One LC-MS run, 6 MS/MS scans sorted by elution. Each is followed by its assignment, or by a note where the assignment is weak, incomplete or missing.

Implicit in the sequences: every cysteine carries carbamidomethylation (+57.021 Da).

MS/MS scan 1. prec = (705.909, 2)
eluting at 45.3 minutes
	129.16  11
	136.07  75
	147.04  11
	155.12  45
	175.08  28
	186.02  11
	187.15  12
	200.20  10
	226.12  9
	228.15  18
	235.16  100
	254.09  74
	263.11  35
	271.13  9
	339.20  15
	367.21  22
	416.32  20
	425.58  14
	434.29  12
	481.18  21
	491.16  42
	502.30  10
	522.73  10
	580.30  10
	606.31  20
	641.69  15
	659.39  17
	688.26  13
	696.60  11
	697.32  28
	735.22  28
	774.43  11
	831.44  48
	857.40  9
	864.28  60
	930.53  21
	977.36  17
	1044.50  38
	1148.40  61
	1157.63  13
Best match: (+26.02)-AGVLNVGDKDLKR [85%]
Peak identities:
155.12 b2
175.08 y1
226.12 a3
254.09 b3
339.20 a4
367.21 b4
416.32 y3
481.18 b5
522.73 y9++
580.30 b6
659.39 y5
774.43 y6
831.44 y7
930.53 y8
1044.50 y9
1157.63 y10

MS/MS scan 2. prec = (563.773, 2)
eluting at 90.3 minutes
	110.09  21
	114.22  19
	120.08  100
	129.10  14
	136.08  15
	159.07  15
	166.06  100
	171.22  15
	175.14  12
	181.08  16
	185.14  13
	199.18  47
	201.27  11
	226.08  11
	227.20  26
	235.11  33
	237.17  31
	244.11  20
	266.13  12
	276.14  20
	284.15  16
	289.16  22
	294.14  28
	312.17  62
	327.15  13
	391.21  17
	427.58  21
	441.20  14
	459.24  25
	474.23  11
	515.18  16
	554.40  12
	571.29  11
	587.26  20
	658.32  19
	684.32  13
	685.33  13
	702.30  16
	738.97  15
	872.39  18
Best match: (+42.01)-VGLFQDTSAF [90%]
Peak identities:
120.08 imm(F)
166.06 y1
171.22 a2
181.08 b2-H2O
199.18 b2
237.17 y2
284.15 a3
294.14 b3-H2O
312.17 b3
441.20 b4-H2O
459.24 b4
587.26 b5
684.32 b6-H2O
685.33 b6-NH3
702.30 b6
872.39 b8-H2O

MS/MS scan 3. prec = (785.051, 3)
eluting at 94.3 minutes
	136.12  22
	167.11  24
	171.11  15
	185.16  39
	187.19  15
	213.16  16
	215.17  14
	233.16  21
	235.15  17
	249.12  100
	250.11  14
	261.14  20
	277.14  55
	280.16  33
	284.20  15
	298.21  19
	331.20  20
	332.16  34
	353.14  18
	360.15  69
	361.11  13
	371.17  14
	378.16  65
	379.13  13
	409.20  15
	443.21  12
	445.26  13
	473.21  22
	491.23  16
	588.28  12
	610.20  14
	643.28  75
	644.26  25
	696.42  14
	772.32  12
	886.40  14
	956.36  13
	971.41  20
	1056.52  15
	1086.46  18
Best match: (+26.02)-SYTLPSLPYAYDALEPHFDK [40%]
Peak identities:
136.12 imm(Y)
249.12 a2
277.14 b2
360.15 b3-H2O
361.11 b3-H2O iso1
378.16 b3
379.13 b3 iso1
409.20 y3
443.21 y7++ or b8++
473.21 b4-H2O
491.23 b4
588.28 b5
643.28 y5
644.26 y5 iso1
772.32 y6
956.36 y8

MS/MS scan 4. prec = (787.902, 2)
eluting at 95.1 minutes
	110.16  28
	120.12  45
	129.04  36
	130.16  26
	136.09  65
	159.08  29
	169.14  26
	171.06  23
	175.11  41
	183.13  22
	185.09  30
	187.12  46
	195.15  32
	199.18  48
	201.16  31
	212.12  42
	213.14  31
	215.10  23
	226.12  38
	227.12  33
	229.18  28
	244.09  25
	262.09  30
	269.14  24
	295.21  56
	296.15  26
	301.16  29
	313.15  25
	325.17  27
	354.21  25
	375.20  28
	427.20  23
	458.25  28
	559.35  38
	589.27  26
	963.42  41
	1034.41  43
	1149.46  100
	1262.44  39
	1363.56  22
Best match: NPTIDAWW(+31.99)ALLSR [45%] / NPTIDAW(+31.99)WALLSR [45%]
Localization is not certain.
Peak identities for the leading candidate:
159.08 imm(W)
175.11 y1
195.15 b2-NH3
212.12 b2
244.09 y2-H2O
262.09 y2
295.21 b3-H2O
313.15 b3
375.20 y3
559.35 y5
963.42 y7
1034.41 y8
1149.46 y9
1262.44 y10
1363.56 y11

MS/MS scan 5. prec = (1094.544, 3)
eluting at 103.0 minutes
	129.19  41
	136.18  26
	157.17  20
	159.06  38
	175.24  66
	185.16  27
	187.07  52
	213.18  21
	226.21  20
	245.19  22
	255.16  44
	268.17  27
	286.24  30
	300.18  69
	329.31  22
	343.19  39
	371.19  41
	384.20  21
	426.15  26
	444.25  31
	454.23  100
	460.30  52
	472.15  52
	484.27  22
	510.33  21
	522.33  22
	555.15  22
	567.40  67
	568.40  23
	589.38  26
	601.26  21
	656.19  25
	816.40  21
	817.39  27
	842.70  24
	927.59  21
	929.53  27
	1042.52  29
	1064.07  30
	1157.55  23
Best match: N(+0.98)ALATLAQDQEASLGDNKPADDLLNLEGLDR [50%]
Peak identities:
157.17 y1-H2O
159.06 a2
175.24 y1
187.07 b2
300.18 b3
371.19 b4
454.23 b5-H2O
460.30 y4
472.15 b5
567.40 b6-H2O
568.40 b6-H2O iso1
589.38 y5
656.19 b7
816.40 y7
929.53 y8
1042.52 y9
1157.55 y10

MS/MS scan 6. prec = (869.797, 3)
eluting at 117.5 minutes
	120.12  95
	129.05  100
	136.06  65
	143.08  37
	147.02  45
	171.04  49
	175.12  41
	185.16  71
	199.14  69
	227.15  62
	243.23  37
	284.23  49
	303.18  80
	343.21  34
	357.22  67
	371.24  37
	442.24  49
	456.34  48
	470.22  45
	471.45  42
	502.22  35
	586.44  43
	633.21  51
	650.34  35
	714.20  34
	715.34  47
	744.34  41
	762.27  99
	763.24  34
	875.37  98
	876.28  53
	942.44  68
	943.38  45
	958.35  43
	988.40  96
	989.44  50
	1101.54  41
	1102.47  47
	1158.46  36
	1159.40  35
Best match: ILSGVFDGVTTGTSIGLLIENTDQR as its M+1 isotope [99%]
Peak identities:
120.12 imm(F)
175.12 y1
199.14 a2
227.15 b2
303.18 y2
371.24 b4
470.22 b5
633.21 y5
762.27 y6
763.24 y6 iso1
875.37 y7
876.28 y7 iso1
988.40 y8
1101.54 y9
1158.46 y10

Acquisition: Species sampled: Salmonella phage SPN3US. Sample details: material: cells; medium: M9CA medium with glucose. Peptides were generated by digestion with trypsin. Spectra were acquired on Orbitrap Fusion Lumos. MS2 resolution: low (0.5 m/z tolerance).